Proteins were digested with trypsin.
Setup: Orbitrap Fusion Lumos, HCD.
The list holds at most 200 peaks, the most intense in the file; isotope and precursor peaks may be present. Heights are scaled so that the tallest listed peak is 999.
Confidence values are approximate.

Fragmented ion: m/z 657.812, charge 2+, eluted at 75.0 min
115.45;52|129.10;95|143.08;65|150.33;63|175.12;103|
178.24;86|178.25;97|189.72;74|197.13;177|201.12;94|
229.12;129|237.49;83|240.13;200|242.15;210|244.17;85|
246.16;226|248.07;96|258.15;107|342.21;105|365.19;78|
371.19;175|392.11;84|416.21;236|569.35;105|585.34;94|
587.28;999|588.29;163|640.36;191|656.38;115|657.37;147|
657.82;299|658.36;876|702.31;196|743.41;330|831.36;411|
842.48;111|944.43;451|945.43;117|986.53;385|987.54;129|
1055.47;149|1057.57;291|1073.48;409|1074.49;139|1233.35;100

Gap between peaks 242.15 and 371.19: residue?
The gap comes to 129.04. The residue that fits is glutamate (E), residue mass 129.04.

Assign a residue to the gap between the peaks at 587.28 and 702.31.
Gap: 115.03 | Match: aspartate (D) | Residue mass: 115.03

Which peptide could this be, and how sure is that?
1. AAVELEDPEDAR: confident, 99%

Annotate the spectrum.
  143.08 b2
  175.12 y1
  201.12 int(VE-28)
  229.12 int(VE)
  242.15 b3
  246.16 y2
  371.19 b4
  587.28 y5
  588.29 y5 iso1
  702.31 y6
  831.36 y7
  944.43 y8
  945.43 y8 iso1
  1055.47 y9-18
  1073.48 y9

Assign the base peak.
The peak at m/z 587.28 is y5: the last 5 residues (PEDAR), charge 1+.

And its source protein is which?
Pre-mRNA-processing factor 6 (prp-6, Q9GRZ2), residues 435 to 446.